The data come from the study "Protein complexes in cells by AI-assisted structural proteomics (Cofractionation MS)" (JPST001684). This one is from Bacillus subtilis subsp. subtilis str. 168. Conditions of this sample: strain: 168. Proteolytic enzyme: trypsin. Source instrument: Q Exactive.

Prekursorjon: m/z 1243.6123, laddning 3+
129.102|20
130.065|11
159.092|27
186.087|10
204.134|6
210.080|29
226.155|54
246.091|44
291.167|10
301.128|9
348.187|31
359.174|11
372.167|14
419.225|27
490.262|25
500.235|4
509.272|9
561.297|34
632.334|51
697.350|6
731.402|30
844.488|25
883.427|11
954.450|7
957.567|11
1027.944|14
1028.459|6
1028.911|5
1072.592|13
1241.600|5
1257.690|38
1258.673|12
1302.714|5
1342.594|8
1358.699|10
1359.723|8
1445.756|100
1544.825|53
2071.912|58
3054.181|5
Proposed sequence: MNIPKPADSTWTDDQWNAIVSTGQDILVAAAAGSGK, 99%
Monoisotopic mass: 3727.8152 Da; Precursor mass error: -0.0 ppm; Matched intensity: 85%; Backbone bonds with an ion: 18 of 35; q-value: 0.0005; Precursor neutral mass: 3727.815 Da
Fragment assignments: 1445.756 y16, 2071.912 b18, 226.155 internal PK, 1544.825 y17, 632.334 y8, 246.091 b2, 1257.690 y14, 561.297 y7, 348.187 y4, 731.402 y9, 159.092 immonium W, 419.225 y5, 844.488 y10, 490.262 y6, 129.102 y1-H2O, 372.167 internal WNA, 1027.944 b18-NH3^2+, 1072.592 y12, 957.567 y11, 359.174 b3, 291.167 y3, 186.087 internal NA, 509.272 internal PKPAD, 301.128 internal WN, 204.134 y2, 1241.600 b11